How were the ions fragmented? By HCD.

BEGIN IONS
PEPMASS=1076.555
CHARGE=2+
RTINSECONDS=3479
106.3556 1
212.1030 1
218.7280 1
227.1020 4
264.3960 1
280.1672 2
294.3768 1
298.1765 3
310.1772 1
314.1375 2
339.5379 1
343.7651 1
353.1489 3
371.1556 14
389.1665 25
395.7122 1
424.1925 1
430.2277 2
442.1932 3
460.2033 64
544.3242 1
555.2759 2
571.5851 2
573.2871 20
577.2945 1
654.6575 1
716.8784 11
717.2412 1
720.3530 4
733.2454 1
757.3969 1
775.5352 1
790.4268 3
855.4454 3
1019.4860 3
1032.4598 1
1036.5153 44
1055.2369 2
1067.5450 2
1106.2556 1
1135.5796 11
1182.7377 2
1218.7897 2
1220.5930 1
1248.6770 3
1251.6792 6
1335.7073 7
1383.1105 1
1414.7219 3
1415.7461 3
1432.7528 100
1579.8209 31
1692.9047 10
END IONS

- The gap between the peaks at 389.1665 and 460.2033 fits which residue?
  Delta = 71.0368; match: alanine (A) (residue mass 71.0371).

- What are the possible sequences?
  [Acetyl]-TTSGALFPSLVPGSRGASNKY [very strong, 99%]

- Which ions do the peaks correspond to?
  - b2-H2O, 227.1020
- int(PSL-H2O), 280.1672
- int(PSL), 298.1765
- y2, 310.1772
- b3-H2O, 314.1375
- b4-H2O, 371.1556
- b4, 389.1665
- b5-H2O, 442.1932
- b5, 460.2033
- b6-H2O, 555.2759
- b6, 573.2871
- y14++, 716.8784
- b7, 720.3530
- b15++, 757.3969
- y10-NH3, 1019.4860
- y10, 1036.5153
- p-H2O++, 1067.5450
- y11, 1135.5796
- y12, 1248.6770
- y13, 1335.7073
- y14-NH3, 1415.7461
- y14, 1432.7528
- y15, 1579.8209
- y16, 1692.9047